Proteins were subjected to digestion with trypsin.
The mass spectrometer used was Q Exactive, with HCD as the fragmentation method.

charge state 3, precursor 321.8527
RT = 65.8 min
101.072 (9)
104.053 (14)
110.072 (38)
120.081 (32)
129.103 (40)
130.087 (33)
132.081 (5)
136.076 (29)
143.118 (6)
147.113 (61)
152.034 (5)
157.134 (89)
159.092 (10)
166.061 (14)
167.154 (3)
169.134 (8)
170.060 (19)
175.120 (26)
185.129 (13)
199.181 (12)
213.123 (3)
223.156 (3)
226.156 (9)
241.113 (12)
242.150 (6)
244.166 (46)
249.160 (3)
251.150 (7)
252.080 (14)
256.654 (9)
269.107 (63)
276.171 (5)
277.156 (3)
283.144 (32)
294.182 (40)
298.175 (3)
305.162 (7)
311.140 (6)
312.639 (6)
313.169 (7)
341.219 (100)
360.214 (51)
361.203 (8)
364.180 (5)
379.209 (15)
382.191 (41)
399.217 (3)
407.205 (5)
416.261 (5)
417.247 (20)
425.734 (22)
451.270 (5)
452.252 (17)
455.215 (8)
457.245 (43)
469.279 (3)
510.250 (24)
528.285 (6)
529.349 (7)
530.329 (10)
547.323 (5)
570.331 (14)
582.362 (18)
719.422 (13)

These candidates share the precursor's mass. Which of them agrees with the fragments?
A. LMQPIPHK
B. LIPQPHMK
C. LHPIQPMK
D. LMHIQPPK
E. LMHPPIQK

D
Matched b and y ion counts: 4 for A, 2 for B, 3 for C, 9 for D and 6 for E.

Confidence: 99%
Ions assigned: 147.113 y1 | 244.166 y2 | 341.219 y3 | 469.279 y4 | 582.362 y5 | 719.422 y6 | 360.214 y6²⁺ | 425.734 y7²⁺ | 382.191 b3 | 129.103 y1-H2O | 130.087 y1-NH3 | 226.156 y2-H2O | 451.270 y4-H2O | 452.252 y4-NH3 | 364.180 b3-H2O | 379.209 internal-HIQ | 510.250 internal-MHIQ | 101.072 immonium Q | 104.053 immonium M | 110.072 immonium H